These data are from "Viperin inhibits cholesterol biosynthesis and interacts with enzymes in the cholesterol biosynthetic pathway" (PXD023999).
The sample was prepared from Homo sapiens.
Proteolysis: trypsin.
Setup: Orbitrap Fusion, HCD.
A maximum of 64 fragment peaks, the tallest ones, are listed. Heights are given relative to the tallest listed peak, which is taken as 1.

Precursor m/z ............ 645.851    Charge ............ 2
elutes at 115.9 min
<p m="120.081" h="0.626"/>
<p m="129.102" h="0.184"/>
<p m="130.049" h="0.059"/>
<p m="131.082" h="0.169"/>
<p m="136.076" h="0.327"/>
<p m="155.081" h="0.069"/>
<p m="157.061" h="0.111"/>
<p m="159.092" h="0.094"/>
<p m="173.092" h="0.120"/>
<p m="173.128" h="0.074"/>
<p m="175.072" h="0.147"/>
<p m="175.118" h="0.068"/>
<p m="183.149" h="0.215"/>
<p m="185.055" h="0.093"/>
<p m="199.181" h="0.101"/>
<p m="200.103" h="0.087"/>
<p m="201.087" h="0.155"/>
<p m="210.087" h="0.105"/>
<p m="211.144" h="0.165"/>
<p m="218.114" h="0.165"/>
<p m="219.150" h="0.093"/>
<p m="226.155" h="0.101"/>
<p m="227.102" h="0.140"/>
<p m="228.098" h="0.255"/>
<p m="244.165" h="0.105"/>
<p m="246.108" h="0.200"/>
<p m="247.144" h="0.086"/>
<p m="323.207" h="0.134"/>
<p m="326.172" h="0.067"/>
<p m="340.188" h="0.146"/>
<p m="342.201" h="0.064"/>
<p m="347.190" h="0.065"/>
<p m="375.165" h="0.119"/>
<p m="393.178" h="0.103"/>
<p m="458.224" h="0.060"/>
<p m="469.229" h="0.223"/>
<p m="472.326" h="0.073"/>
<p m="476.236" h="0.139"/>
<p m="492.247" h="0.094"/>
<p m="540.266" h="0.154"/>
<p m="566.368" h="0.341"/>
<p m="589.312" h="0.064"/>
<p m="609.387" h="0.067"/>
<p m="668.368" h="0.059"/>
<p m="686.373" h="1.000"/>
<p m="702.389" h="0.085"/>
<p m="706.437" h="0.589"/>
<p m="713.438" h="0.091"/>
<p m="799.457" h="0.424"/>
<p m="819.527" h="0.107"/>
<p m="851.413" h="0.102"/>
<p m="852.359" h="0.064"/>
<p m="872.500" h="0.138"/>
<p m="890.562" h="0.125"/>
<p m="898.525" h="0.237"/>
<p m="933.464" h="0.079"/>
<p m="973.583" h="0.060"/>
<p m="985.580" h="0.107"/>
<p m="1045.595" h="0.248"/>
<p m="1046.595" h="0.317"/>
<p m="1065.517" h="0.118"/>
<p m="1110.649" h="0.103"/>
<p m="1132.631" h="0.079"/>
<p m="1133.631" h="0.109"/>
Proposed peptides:
1) (+57.02)-TSFVLPLEEAK [85%]
Formula: C59H95N13O19
Residues the ladder does not order: E9-K11
Marked peaks: 347.19 is y3 | 476.24 is y4 | 686.37 is y6 | 799.46 is y7 | 898.53 is y8 | 1045.60 is y9 | 1132.63 is y10 | 246.11 is b2 | 393.18 is b3 | 492.25 is b4 | 702.39 is b6 | 129.10 is y1-H2O | 458.22 is y4-H2O | 668.37 is y6-H2O | 228.10 is b2-H2O | 375.17 is b3-H2O | 131.08 is a1 | 218.11 is a2 | 173.09 is internal EA-CO | 183.15 is internal LP-CO | 201.09 is internal EA | 211.14 is internal LP | 219.15 is internal FV-CO | 247.14 is internal FV | 340.19 is internal PLE | 469.23 is internal PLEE | 540.27 is internal PLEEA | 120.08 is Imm-F | 1046.60 is y9+i | 1133.63 is y10+i